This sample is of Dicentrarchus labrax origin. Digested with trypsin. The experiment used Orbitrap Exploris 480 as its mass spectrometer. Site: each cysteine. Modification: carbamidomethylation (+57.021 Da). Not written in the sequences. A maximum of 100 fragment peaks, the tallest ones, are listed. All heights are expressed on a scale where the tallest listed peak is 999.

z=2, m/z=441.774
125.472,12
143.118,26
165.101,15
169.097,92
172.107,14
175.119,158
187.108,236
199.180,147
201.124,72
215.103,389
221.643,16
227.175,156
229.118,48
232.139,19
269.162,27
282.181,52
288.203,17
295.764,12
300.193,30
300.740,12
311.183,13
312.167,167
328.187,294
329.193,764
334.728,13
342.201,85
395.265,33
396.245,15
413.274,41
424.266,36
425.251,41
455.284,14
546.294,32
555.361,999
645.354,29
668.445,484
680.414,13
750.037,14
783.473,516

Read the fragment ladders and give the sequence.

From precursor m/z 441.774 and charge 2+, the neutral mass comes to 881.533 Da.

y series, C-terminal residue first, counted from water plus a proton (19.018):
y1 175.119: +156.101 = R
y2 232.139: +57.020 = G
y3 329.193: +97.054 = P
y5 555.361: +226.168 = possibly L/I + L/I
y6 668.445: +113.084 = L/I
y7 783.473: +115.028 = D
Last y ion to whole peptide (MH+): 99.07 = V

b series, read from the N-terminus, beginning at a proton (1.007):
b2 215.103: +214.096 = maybe D + V; order not shown
b3 328.187: +113.084 = L/I

These steps get as far as VDL(226.168 Da)PGR, leaving the gaps open. Read L as L or I.

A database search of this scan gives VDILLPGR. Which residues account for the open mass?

LL weighs 226.168, for the gap of 226.168.
Whole peptide: calculated 881.533 Da, measured 881.533.

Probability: 0.99
Peak identities:
175.119 y1
187.108 a2
199.180 int IL-CO
201.124 int DI-CO
215.103 b2
221.643 y4++
227.175 int IL
229.118 int DI
232.139 y2
300.193 a3
311.183 y3-H2O
312.167 y3-NH3
328.187 b3
329.193 y3
334.728 y6++
342.201 int DIL
424.266 y4-H2O
425.251 y4-NH3
455.284 int DILL
555.361 y5
668.445 y6
783.473 y7